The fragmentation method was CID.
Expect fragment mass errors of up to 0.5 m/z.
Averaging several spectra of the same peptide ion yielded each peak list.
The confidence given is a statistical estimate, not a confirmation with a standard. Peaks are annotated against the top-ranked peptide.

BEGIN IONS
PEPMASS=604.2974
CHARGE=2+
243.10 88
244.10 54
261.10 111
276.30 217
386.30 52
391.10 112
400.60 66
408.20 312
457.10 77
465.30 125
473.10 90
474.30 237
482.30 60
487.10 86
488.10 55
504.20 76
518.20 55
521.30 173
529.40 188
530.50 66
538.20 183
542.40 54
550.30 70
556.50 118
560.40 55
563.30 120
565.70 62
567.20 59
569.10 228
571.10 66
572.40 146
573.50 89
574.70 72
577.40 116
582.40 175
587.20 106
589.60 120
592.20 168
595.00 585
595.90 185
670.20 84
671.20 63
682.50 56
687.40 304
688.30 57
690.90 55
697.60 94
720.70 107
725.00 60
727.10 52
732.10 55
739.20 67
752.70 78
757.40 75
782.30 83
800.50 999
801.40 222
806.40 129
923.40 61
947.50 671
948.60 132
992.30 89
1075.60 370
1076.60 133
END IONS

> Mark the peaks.
261.10 y2 +NK, 408.20 y3 +M[+15.9949], 521.30 y4 +L, 243.10 b2 +IE, 572.40 b5 +ELS, 687.40 b6 +D, 800.50 b7 +L, 947.50 b8 +M[+15.9949], 595.00 parent-H2O 2+, 688.30 b6 isotope, 801.40 b7 isotope, 948.60 b8 isotope

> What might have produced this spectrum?
1. IEELSDLM[+15.9949]NK - highly likely

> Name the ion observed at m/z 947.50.
Assignment for m/z 947.50: b8, i.e. the first 8 residues (IEELSDLM), charge 1+.

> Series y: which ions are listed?
y2, y3 and y4.